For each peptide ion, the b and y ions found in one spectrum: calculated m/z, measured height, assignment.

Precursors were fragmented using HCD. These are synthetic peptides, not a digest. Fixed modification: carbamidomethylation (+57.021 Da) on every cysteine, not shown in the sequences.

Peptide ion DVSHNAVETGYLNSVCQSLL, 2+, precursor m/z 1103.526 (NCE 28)
[132.10,3] <y(1)>
[215.10,3] <b(2)>
[245.19,10] <y(2)>
[332.22,5] <y(3)>
[439.19,11] <b(4)>
[460.28,18] <y(4)>
[505.73,2] <b(10) 2+>
[553.24,23] <b(5)>
[587.26,7] <b(11) 2+>
[620.31,65] <y(5)>
[624.27,57] <b(6)>
[643.80,14] <b(12) 2+>
[700.83,6] <b(13) 2+>
[719.38,7] <y(6)>
[723.34,100] <b(7)>
[744.34,32] <b(14) 2+>
[793.88,8] <b(15) 2+>
[806.41,7] <y(7)>
[852.38,80] <b(8)>
[873.89,10] <b(16) 2+>
[920.45,15] <y(8)>
[937.92,6] <b(17) 2+>
[953.43,38] <b(9)>
[981.44,33] <b(18) 2+>
[1010.45,25] <b(10)>
[1033.53,12] <y(9)>
[1173.52,58] <b(11)>
[1196.60,3] <y(10)>
[1253.62,4] <y(11)>
[1286.60,37] <b(12)>
[1354.67,4] <y(12)>
[1400.64,18] <b(13)>
[1487.68,8] <b(14)>
[1586.74,6] <b(15)>

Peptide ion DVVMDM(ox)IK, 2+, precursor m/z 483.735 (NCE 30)
[147.11,41] <y(1)>
[215.10,52] <b(2)>
[260.20,20] <y(2)>
[314.17,13] <b(3)>
[407.23,4] <y(3)>
[522.26,32] <y(4)>
[653.30,65] <y(5)>
[752.37,100] <y(6)>

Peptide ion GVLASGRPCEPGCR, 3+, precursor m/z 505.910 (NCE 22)
[157.10,10] <b(2)>
[245.12,1] <y(4) 2+>
[270.18,14] <b(3)>
[341.22,5] <b(4)>
[428.25,2] <b(5)>
[438.18,1] <y(7) 2+>
[485.27,1] <b(6)>
[489.22,3] <y(4)>
[516.23,1] <y(8) 2+>
[544.74,19] <y(9) 2+>
[588.26,79] <y(10) 2+>
[623.77,100] <y(11) 2+>
[641.37,1] <b(7)>
[671.31,4] <b(13) 2+>
[680.32,68] <y(12) 2+>
[875.35,1] <y(7)>
[1027.50,1] <b(10)>

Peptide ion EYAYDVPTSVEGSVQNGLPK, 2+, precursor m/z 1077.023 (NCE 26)
[147.11,1] <y(1)>
[244.17,12] <y(2)>
[293.11,6] <b(2)>
[357.25,1] <y(3)>
[364.15,10] <b(3)>
[414.27,2] <y(4)>
[527.21,2] <b(4)>
[528.31,3] <y(5)>
[642.24,13] <b(5)>
[656.37,4] <y(6)>
[706.87,14] <y(14) 2+>
[741.31,16] <b(6)>
[755.44,2] <y(7)>
[756.41,5] <y(15) 2+>
[838.36,1] <b(7)>
[842.47,2] <y(8)>
[895.45,1] <y(17) 2+>
[899.49,8] <y(9)>
[930.97,1] <y(18) 2+>
[939.41,1] <b(8)>
[1026.44,1] <b(9)>
[1028.54,12] <y(10)>
[1125.51,1] <b(10)>
[1127.61,4] <y(11)>
[1214.64,5] <y(12)>
[1254.55,1] <b(11)>
[1315.69,4] <y(13)>
[1412.74,100] <y(14)>
[1511.81,6] <y(15)>
[1626.83,6] <y(16)>
[1789.90,1] <y(17)>
[1909.88,1] <b(18)>

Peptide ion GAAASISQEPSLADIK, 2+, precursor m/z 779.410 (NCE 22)
[147.11,15] <y(1)>
[200.10,16] <b(3)>
[260.20,17] <y(2)>
[271.14,24] <b(4)>
[358.17,26] <b(5)>
[375.22,16] <y(3)>
[446.26,12] <y(4)>
[471.26,30] <b(6)>
[558.29,18] <b(7)>
[644.34,9] <y(12) 2+>
[679.86,13] <y(13) 2+>
[686.35,14] <b(8)>
[715.38,10] <y(14) 2+>
[743.43,59] <y(7)>
[815.39,28] <b(9)>
[872.47,39] <y(8)>
[1000.53,50] <y(9)>
[1087.56,100] <y(10)>
[1200.65,25] <y(11)>
[1287.68,24] <y(12)>

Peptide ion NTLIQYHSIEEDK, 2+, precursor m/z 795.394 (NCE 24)
[147.11,16] <y(1)>
[216.10,55] <b(2)>
[262.14,36] <y(2)>
[329.18,84] <b(3)>
[391.18,16] <y(3)>
[442.27,41] <b(4)>
[510.74,1] <y(8) 2+>
[520.22,23] <y(4)>
[570.32,11] <b(5)>
[574.76,9] <y(9) 2+>
[600.31,1] <b(10) 2+>
[631.31,40] <y(10) 2+>
[633.31,8] <y(5)>
[664.83,1] <b(11) 2+>
[687.85,76] <y(11) 2+>
[720.34,37] <y(6)>
[722.34,3] <b(12) 2+>
[733.39,12] <b(6)>
[738.37,27] <y(12) 2+>
[857.40,55] <y(7)>
[870.45,20] <b(7)>
[957.48,6] <b(8)>
[1020.46,64] <y(8)>
[1070.56,11] <b(9)>
[1148.52,100] <y(9)>
[1199.61,16] <b(10)>
[1261.61,70] <y(10)>
[1328.65,22] <b(11)>
[1374.69,18] <y(11)>
[1443.68,17] <b(12)>

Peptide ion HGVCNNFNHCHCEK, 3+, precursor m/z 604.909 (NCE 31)
[147.11,23] <y(1)>
[195.09,55] <b(2)>
[294.16,27] <b(3)>
[341.64,11] <b(6) 2+>
[415.17,6] <b(7) 2+>
[435.67,30] <y(6) 2+>
[436.19,48] <y(3)>
[454.19,10] <b(4)>
[568.23,6] <b(5)>
[573.24,30] <y(4)>
[620.74,11] <b(10) 2+>
[682.27,51] <b(6)>
[689.27,8] <b(11) 2+>
[733.28,51] <y(5)>
[809.82,22] <y(12) 2+>
[829.34,29] <b(7)>
[838.33,100] <y(13) 2+>
[870.33,25] <y(6)>
[943.38,36] <b(8)>
[984.38,33] <y(7)>

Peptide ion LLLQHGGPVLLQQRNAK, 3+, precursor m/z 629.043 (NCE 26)
[147.11,6] <y(1)>
[218.15,2] <y(2)>
[227.18,37] <b(2)>
[340.26,9] <b(3)>
[372.71,3] <y(6) 2+>
[429.25,5] <y(7) 2+>
[458.27,3] <b(9) 2+>
[468.32,3] <b(4)>
[485.79,2] <y(8) 2+>
[514.82,5] <b(10) 2+>
[605.38,7] <b(5)>
[612.36,7] <y(11) 2+>
[616.35,8] <y(5)>
[640.88,56] <y(12) 2+>
[709.40,100] <y(13) 2+>
[744.41,13] <y(6)>
[773.43,32] <y(14) 2+>
[777.47,2] <b(14) 2+>
[829.98,51] <y(15) 2+>
[834.49,3] <b(15) 2+>
[857.50,9] <y(7)>
[870.01,9] <b(16) 2+>
[915.54,8] <b(9)>
[970.58,2] <y(8)>
[1028.63,10] <b(10)>
[1280.74,2] <y(12)>

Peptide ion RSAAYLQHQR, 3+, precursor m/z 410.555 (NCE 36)
[158.09,8] <b(3) 2+>
[175.12,100] <y(1)>
[303.18,16] <y(2)>
[315.18,14] <b(3)>
[341.19,9] <y(5) 2+>
[386.21,81] <b(4)>
[440.24,51] <y(3)>
[493.76,15] <y(8) 2+>
[549.28,90] <b(5)>
[568.30,44] <y(4)>

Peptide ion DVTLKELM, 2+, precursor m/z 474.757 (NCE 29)
[150.06,36] <y(1)>
[215.10,47] <b(2)>
[263.14,7] <y(2)>
[316.15,13] <b(3)>
[317.19,1] <y(5) 2+>
[367.71,9] <y(6) 2+>
[392.18,2] <y(3)>
[400.23,1] <b(7) 2+>
[417.24,1] <y(7) 2+>
[429.23,3] <b(4)>
[520.28,33] <y(4)>
[633.36,24] <y(5)>
[686.37,17] <b(6)>
[734.41,100] <y(6)>
[799.46,13] <b(7)>

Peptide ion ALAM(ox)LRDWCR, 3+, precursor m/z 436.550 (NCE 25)
[175.12,1] <y(1)>
[185.13,7] <b(2)>
[256.17,1] <b(3)>
[335.15,1] <y(2)>
[396.68,1] <y(5) 2+>
[403.20,1] <b(4)>
[453.22,2] <y(6) 2+>
[521.23,2] <y(3)>
[526.74,7] <y(7) 2+>
[562.26,100] <y(8) 2+>
[618.80,14] <y(9) 2+>
[636.26,1] <y(4)>

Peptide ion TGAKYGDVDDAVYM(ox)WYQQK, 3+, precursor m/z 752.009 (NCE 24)
[147.11,6] <y(1)>
[159.08,3] <b(2)>
[230.11,2] <b(3)>
[275.17,8] <y(2)>
[358.21,2] <b(4)>
[376.69,1] <y(5) 2+>
[396.70,1] <b(8) 2+>
[403.23,11] <y(3)>
[450.21,5] <y(6) 2+>
[454.21,3] <b(9) 2+>
[511.72,37] <b(10) 2+>
[521.27,2] <b(5)>
[531.74,28] <y(7) 2+>
[547.24,33] <b(11) 2+>
[566.29,18] <y(4)>
[578.29,1] <b(6)>
[581.27,5] <y(8) 2+>
[596.78,11] <b(12) 2+>
[616.79,2] <y(9) 2+>
[678.31,4] <b(13) 2+>
[693.32,5] <b(7)>
[752.37,100] <y(5)>
[792.39,5] <b(8)>
[844.87,3] <b(15) 2+>
[899.41,23] <y(6)>
[907.42,4] <b(9)>
[926.40,2] <b(16) 2+>
[1022.44,9] <b(10)>
[1054.46,2] <b(18) 2+>
[1062.47,47] <y(7)>
[1093.48,30] <b(11)>
[1161.54,6] <y(8)>
[1192.55,19] <b(12)>
[1355.61,2] <b(13)>
[1502.65,2] <b(14)>

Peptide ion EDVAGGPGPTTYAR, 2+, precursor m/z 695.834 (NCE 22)
[175.12,5] <y(1)>
[245.08,18] <b(2)>
[246.16,8] <y(2)>
[344.15,32] <b(3)>
[409.22,8] <y(3)>
[415.18,22] <b(4)>
[431.72,20] <y(8) 2+>
[460.24,17] <y(9) 2+>
[472.20,9] <b(5)>
[488.75,14] <y(10) 2+>
[510.27,5] <y(4)>
[524.26,39] <y(11) 2+>
[529.23,24] <b(6)>
[573.80,26] <y(12) 2+>
[611.31,1] <y(5)>
[626.28,1] <b(7)>
[631.31,2] <y(13) 2+>
[683.30,5] <b(8)>
[708.37,19] <y(6)>
[765.39,7] <y(7)>
[862.44,100] <y(8)>
[881.40,2] <b(10)>
[919.46,42] <y(9)>
[976.48,80] <y(10)>
[982.45,2] <b(11)>
[1047.52,41] <y(11)>
[1145.51,3] <b(12)>
[1146.59,3] <y(12)>
[1216.55,3] <b(13)>